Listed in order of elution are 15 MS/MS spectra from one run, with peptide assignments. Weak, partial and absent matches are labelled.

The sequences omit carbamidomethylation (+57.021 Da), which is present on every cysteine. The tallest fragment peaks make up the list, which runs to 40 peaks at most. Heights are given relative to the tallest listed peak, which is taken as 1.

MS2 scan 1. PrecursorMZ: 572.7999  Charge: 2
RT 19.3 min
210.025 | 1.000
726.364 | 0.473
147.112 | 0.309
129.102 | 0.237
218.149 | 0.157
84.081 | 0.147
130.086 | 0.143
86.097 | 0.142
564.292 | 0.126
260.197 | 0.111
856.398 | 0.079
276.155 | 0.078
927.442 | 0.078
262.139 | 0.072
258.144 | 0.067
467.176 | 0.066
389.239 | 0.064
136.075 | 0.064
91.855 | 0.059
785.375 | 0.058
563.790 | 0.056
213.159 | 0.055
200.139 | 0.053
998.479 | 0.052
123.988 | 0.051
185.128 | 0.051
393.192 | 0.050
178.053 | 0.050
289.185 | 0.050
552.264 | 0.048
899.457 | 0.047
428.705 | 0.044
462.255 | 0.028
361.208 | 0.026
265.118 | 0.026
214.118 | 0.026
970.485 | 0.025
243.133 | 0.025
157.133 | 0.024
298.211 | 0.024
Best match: QREIEEAAAK (75%)
Ion assignments:
147.112  y1
218.149  y2
289.185  y3
785.375  b6
393.192  b6^2+
856.398  b7
428.705  b7^2+
927.442  b8
998.479  b9
129.102  y1-H2O
130.086  y1-NH3
200.139  y2-H2O
899.457  a8
970.485  a9
563.790  precursor-H2O^2+
564.292  precursor-NH3^2+
214.118  AAA internal
84.081  immonium K-NH3
86.097  immonium L/I

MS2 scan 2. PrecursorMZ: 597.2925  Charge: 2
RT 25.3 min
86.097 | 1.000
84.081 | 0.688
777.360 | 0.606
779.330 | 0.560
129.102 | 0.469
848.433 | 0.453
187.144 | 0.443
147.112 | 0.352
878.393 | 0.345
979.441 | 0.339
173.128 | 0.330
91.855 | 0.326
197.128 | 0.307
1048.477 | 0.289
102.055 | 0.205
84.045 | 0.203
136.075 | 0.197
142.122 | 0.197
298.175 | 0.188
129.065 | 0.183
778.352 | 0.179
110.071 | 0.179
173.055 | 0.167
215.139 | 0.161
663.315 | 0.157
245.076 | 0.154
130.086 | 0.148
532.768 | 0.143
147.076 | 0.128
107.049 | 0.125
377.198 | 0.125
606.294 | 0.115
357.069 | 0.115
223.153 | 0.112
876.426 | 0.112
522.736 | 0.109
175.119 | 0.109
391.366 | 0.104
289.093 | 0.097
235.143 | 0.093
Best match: LTTVNCQTEK (90%)
PTMs: only the fixed ones; Precursor mass error: -4.5 ppm; Explained intensity: 54%; Protein: Pre-mRNA-processing factor 31 (PRP31, P49704); Species: Saccharomyces cerevisiae
Ion assignments:
147.112  y1
377.198  y3
779.330  y6
878.393  y7
979.441  y8
215.139  b2
129.102  y1-H2O
130.086  y1-NH3
197.128  b2-H2O
298.175  b3-H2O
187.144  a2
84.045  immonium E-H2O
84.081  immonium K-NH3
86.097  immonium L/I
102.055  immonium E

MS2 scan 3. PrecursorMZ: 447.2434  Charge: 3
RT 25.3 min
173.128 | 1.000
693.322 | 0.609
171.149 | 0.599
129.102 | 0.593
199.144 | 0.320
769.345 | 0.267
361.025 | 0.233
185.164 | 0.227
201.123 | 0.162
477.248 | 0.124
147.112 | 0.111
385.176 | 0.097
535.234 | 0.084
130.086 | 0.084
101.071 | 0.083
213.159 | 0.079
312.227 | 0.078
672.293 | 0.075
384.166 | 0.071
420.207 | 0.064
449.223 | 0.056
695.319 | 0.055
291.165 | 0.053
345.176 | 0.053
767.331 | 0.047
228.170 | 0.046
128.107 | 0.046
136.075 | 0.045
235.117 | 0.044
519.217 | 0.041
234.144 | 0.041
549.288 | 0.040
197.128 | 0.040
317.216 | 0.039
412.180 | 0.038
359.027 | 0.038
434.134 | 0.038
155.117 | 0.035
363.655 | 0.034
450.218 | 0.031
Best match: unassigned

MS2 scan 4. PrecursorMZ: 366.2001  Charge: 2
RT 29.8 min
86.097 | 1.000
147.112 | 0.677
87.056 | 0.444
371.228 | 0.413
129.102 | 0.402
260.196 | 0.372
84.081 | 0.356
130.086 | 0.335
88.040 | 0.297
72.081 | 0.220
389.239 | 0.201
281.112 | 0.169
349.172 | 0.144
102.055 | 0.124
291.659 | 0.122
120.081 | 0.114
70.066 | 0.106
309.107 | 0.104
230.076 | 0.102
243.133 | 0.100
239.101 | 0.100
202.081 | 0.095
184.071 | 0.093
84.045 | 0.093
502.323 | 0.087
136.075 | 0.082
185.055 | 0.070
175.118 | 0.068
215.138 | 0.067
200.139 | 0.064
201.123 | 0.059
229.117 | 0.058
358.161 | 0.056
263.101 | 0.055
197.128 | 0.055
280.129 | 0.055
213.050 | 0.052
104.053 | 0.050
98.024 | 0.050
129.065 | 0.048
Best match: unassigned

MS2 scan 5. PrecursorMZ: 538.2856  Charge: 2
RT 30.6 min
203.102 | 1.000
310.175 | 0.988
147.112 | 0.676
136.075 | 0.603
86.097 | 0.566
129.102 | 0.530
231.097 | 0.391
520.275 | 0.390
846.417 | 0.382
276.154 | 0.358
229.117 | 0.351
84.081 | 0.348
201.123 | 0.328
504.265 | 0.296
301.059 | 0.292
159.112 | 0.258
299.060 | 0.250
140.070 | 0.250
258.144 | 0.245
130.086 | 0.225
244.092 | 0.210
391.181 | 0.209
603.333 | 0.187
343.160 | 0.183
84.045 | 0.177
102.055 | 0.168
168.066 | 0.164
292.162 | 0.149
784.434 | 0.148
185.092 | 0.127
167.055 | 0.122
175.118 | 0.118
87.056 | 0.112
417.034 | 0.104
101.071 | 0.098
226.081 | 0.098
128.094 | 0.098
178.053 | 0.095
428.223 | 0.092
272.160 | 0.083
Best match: no confident match

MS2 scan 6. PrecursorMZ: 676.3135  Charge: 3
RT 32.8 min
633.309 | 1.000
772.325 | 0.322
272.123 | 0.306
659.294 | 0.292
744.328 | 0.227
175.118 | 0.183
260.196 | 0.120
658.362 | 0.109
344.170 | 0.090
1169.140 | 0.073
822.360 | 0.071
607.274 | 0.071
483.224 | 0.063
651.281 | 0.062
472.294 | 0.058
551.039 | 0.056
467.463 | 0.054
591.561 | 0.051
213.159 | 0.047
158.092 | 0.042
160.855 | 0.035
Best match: unassigned

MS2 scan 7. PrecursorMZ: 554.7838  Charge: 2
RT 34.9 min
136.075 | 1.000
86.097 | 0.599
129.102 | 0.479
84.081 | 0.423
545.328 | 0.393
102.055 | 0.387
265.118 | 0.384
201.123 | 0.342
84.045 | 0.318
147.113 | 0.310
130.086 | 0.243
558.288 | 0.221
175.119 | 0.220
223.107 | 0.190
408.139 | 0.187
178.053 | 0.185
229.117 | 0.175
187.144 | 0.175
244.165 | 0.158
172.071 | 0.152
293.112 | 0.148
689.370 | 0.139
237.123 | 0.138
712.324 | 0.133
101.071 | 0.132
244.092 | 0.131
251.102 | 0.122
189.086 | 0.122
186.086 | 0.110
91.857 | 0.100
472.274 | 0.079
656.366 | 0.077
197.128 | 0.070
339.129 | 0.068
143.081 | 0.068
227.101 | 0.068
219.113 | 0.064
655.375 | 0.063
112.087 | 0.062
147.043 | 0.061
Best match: GNTYQPSTLK (65%)
Ion assignments:
147.113  y1
545.328  y5
172.071  b2
129.102  y1-H2O
130.086  y1-NH3
655.375  y6-H2O
656.366  y6-NH3
84.045  immonium Q-NH3
84.081  immonium K-NH3
86.097  immonium L/I
101.071  immonium Q
136.075  immonium Y

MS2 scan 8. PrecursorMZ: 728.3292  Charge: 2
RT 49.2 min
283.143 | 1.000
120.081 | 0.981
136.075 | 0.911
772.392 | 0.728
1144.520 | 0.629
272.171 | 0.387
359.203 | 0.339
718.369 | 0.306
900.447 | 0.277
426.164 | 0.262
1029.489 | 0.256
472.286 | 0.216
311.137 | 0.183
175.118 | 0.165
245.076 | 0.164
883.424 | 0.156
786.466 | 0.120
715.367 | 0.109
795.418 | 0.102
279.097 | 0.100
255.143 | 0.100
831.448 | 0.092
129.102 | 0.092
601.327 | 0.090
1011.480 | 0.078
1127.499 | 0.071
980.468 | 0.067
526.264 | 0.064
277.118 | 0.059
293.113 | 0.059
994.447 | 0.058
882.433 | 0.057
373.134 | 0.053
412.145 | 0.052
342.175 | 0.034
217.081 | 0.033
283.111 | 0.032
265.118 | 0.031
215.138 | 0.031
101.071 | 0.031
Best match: no confident match

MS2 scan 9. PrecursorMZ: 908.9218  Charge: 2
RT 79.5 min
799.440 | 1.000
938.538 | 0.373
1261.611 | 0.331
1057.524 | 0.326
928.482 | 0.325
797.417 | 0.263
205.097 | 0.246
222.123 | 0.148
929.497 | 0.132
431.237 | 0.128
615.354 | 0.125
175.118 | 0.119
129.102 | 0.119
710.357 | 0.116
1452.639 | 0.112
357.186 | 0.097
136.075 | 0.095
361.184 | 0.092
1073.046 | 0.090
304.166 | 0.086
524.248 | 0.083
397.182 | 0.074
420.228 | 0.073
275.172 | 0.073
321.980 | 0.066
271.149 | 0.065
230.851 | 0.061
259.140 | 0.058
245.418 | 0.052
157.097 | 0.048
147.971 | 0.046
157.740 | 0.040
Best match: unknown

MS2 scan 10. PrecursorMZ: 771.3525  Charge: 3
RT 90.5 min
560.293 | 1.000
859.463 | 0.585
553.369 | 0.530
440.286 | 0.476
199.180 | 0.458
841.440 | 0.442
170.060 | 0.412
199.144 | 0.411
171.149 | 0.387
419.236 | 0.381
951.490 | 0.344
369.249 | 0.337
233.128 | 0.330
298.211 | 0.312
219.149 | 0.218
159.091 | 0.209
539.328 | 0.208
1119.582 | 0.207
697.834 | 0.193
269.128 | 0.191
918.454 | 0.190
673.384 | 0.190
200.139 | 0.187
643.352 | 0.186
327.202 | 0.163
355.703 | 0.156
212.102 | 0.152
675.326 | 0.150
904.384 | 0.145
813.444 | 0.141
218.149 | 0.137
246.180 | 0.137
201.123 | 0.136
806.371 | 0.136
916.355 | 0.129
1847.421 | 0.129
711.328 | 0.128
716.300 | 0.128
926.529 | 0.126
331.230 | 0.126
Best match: unassigned

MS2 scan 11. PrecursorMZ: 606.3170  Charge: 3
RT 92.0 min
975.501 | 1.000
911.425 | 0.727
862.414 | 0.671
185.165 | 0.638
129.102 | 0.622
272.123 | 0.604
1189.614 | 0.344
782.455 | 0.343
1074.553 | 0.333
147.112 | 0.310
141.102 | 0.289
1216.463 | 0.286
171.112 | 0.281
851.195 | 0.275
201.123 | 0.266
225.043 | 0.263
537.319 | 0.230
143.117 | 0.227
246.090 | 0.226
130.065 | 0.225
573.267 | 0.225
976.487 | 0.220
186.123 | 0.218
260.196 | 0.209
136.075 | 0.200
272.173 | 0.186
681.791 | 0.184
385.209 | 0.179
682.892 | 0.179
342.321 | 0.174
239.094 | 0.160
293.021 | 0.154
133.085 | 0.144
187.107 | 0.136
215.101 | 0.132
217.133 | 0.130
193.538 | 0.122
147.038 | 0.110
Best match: LGVDLMNVLDDKDEIK (90%)
PTMs: none; Precursor mass error: +0.2 ppm; Explained intensity: 40%; Protein: Ubiquitin carboxyl-terminal hydrolase 12 (UBP12, P39538); Species: Saccharomyces cerevisiae
Ion assignments:
147.112  y1
260.196  y2
862.414  y7
975.501  y8
1074.553  y9
171.112  b2
385.209  b4
129.102  y1-H2O
143.117  a2
272.123  GVD internal

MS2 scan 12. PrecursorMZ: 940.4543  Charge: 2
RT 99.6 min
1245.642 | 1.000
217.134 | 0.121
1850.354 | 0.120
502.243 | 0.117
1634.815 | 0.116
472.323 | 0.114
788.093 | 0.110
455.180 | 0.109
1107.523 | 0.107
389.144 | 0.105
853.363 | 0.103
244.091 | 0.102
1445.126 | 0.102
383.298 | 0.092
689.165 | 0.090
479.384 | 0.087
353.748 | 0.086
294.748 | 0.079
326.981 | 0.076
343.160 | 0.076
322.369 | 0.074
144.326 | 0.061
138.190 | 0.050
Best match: EYNEVPVEEFGDALLR (60%)
Ion assignments:
472.323  y4
1245.642  y11
389.144  b3-H2O
244.091  GDA internal
343.160  NEV internal

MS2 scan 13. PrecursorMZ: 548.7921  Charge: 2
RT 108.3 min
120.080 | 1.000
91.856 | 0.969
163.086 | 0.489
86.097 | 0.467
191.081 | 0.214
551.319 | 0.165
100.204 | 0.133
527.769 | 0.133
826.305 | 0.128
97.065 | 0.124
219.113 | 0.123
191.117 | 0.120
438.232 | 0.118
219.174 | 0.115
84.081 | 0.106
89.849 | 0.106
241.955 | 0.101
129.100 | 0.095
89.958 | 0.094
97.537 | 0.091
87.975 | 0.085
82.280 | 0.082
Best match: not identified

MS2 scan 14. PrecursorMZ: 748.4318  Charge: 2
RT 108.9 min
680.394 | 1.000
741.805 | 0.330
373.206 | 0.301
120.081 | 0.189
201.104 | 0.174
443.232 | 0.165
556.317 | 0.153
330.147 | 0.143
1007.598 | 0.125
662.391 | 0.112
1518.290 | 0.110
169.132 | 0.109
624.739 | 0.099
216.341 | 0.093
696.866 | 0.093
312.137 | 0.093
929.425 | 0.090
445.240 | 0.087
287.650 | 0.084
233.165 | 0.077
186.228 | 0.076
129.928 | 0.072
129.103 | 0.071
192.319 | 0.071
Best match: LFPMTLIPPIPEK (80%)
Ion assignments:
373.206  y3
680.394  y6
1007.598  y9
129.103  y1-H2O
662.391  y6-H2O
233.165  a2
312.137  PMT-H2O internal
330.147  PMT internal
443.232  PMTL internal
556.317  PMTLI internal
120.081  immonium F

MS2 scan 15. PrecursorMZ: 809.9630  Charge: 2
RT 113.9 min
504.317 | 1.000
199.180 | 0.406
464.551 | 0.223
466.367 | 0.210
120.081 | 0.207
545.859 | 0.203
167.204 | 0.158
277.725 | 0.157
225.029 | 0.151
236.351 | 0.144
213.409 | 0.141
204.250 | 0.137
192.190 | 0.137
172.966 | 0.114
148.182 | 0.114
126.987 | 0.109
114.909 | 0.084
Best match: IIFNDLNTLAPFLK (60%)
Ion assignments:
504.317  y4
199.180  a2
120.081  immonium F

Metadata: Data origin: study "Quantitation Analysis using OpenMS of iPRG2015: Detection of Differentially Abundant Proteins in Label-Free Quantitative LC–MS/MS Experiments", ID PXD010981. The sample comes from Saccharomyces cerevisiae. Sample conditions: strain: S288c (ATCC 204508); material: tryptic digest of whole cells with spiked-in protein digests; spike-in mixture: sample 1. Cleaved with trypsin. Precursors were fragmented using HCD; instrument: Q Exactive.